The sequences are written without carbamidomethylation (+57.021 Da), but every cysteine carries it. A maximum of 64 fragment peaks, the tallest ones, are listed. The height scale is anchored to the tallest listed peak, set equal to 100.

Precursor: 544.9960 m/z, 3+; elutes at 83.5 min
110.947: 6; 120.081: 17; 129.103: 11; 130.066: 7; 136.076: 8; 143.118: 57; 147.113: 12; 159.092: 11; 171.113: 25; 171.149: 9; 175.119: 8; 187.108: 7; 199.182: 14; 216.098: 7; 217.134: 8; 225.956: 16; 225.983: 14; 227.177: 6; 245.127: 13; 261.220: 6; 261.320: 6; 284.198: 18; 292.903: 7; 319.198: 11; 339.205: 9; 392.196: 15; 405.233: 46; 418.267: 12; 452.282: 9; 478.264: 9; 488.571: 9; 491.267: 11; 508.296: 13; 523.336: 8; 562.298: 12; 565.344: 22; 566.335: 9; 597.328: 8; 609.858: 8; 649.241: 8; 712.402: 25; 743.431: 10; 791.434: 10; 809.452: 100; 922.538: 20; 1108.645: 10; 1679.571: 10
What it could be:
1. GIIIQSVLPFFVATK (prob. 0.99)
Modifications: none
Elemental formula: C80H129N17O19
Mass error: +0.7 ppm
Share of listed intensity explained: 69%
Bond coverage: 10 of 14
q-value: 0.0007
Precursor neutral mass: 1631.966 Da
Order not fixed by the main ion series: G1-I2, I4-Q5, S6-V7, A13-T14
Fragment assignments: {"120.081": "F immonium", "129.103": "y(1)-18", "143.118": "a(2)", "147.113": "y(1)", "171.113": "b(2)", "187.108": "int. SV", "199.182": "int. II-28", "216.098": "int. QS", "217.134": "int. PF-28", "227.177": "int. II", "245.127": "int. PF", "284.198": "b(3)", "319.198": "y(3)", "392.196": "int. PFF", "405.233": "y(7)^2", "418.267": "y(4)", "491.267": "int. PFFV", "565.344": "y(5)", "609.858": "y(11)-18^2", "712.402": "y(6)", "791.434": "y(7)-18", "809.452": "y(7)", "922.538": "y(8)", "1108.645": "y(10)"}

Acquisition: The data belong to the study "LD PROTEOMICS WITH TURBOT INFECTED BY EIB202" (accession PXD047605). Source species: Scophthalmus maximus. Recorded for this sample: material: liver lipid droplets; time: 48 hours post-injection; treatment: PBS injection (control). Cleaved with trypsin. MS instrument: Q Exactive HF | fragmentation: HCD.